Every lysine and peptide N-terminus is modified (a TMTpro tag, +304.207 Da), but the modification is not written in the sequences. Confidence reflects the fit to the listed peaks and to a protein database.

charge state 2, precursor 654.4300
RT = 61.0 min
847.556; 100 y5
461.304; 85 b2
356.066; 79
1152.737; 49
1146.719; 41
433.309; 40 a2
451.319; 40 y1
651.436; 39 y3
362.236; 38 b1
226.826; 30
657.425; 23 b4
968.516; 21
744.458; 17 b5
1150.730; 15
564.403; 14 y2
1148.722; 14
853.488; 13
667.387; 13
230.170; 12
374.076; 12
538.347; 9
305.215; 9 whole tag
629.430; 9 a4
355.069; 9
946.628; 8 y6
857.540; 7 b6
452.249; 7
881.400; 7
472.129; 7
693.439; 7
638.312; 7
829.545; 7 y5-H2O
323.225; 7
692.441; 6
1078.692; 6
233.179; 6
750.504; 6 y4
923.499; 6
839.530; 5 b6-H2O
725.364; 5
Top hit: GVPVSIK
Confidence in the match: confident
Mods: only the fixed ones
Monoisotopic mass: 1306.8470 Da
Precursor error: -1.2 ppm
Share of listed intensity explained: 54%
Bond coverage: 6 of 6
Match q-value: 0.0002
Precursor neutral mass: 1306.845 Da
Likely also present: M(+15.99)ADENLDSVEIHLR, charge 3, m/z 654.67; its peaks: y4 = 538.35, b3 = 638.31, y5 = 667.39, y7 = 853.49, b5 = 881.40, y8 = 968.52

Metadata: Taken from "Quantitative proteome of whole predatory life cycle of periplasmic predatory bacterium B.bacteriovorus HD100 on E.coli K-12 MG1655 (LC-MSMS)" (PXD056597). The specimen is from Bdellovibrio bacteriovorus HD100. Sample details: strain: HD100 and K-12 MG1655; material: cell pellet; genotype: wild type; medium: Ca/HEPES buffer. Digested with trypsin. Note that the instrument was Orbitrap Fusion Lumos.